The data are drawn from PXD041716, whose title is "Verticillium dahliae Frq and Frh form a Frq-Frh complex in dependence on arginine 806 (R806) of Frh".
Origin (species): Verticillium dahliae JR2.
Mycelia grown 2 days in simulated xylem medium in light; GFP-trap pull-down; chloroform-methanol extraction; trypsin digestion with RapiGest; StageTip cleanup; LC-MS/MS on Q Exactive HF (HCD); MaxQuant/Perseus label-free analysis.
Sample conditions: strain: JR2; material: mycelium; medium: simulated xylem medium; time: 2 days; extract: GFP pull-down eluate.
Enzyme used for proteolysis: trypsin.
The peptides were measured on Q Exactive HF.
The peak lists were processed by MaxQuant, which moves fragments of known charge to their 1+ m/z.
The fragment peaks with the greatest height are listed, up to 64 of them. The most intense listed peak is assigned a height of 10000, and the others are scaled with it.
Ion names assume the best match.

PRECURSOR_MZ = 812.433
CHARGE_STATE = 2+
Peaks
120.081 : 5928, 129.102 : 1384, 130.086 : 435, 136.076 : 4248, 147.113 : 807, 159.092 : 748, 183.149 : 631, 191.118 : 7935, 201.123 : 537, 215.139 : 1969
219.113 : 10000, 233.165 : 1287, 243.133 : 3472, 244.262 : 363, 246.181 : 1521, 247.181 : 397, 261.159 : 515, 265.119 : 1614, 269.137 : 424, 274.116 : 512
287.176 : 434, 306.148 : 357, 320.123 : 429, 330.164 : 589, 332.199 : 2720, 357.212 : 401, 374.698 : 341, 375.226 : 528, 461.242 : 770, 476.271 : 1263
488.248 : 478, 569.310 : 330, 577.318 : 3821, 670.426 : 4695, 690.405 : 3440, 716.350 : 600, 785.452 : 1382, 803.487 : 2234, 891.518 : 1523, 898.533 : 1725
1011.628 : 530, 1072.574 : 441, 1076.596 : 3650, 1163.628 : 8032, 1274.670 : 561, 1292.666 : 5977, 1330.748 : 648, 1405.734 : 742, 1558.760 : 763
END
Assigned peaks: imm. F = 120.081, y1-H2O+ = 129.102, y1-NH3+ = 130.086, y1+ = 147.113, imm. W = 159.092, a2+ = 191.118, int(SL) = 201.123, int(LT) = 215.139, b2+ = 219.113, int(FI-CO) = 233.165, int(IE) = 243.133, y2+ = 246.181, int(FI) = 261.159, int(SW) = 274.116, int(IES) = 330.164, b3+ = 332.199, y3-H2O+ = 357.212, y3+ = 375.226, b4+ = 461.242, y4+ = 476.271, y5+ = 577.318, y6+ = 690.405, y7+ = 803.487, y9+ = 1076.596, y10+ = 1163.628, y11-H2O+ = 1274.670, y11+ = 1292.666
First choice: AFIESWSLLTTEVK, probability 99%
Molecular formula: C76H118N16O23; Theoretical neutral mass: 1622.8556 Da; Share of listed intensity explained: 75%; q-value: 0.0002; Observed mass: 1622.851 Da; Order not shown by the fragments: A1-F2, W6-S7